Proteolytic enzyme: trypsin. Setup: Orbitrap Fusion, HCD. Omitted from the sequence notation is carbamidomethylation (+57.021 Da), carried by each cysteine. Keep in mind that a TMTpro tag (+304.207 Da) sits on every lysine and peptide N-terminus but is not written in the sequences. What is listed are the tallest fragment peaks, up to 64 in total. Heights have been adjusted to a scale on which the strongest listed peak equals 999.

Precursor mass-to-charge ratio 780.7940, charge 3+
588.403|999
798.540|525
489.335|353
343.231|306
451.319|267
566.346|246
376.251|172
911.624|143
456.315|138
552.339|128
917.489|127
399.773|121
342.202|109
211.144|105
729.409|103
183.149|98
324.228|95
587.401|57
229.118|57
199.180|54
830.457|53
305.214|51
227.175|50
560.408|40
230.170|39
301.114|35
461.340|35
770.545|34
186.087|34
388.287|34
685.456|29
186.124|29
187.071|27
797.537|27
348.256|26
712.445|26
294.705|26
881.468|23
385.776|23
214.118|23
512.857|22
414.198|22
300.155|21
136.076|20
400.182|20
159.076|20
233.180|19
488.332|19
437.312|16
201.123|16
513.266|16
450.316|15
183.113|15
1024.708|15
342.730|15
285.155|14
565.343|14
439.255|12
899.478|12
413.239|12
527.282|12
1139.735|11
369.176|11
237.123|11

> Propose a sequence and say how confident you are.
AIVPILLDANVSTYDK, 99%

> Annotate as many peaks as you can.
136.076,immonium Y
159.076,int(DA-CO)
183.149,int(PI-CO)
186.087,int(AN)
186.124,int(NV-CO)
187.071,int(DA)
199.180,int(IL-CO)
201.123,int(LD-CO)
211.144,int(PI)
214.118,int(NV)
227.175,int(IL)
229.118,int(LD)
285.155,int(ANV)
300.155,int(LDA)
301.114,int(DAN)
305.214,cleaved tag
324.228,int(PIL)
342.202,int(LLD)
348.256,a1
376.251,b1
400.182,int(DANV)
413.239,int(LLDA)
414.198,int(LDAN)
437.312,int(PILL)
451.319,y1
461.340,a2
489.335,b2
552.339,int(PILLD)
560.408,a3
566.346,y2
588.403,b3
685.456,b4
729.409,y3
770.545,a5
798.540,b5
830.457,y4
899.478,y5-H2O
911.624,b6
917.489,y5
1024.708,b7
1139.735,b8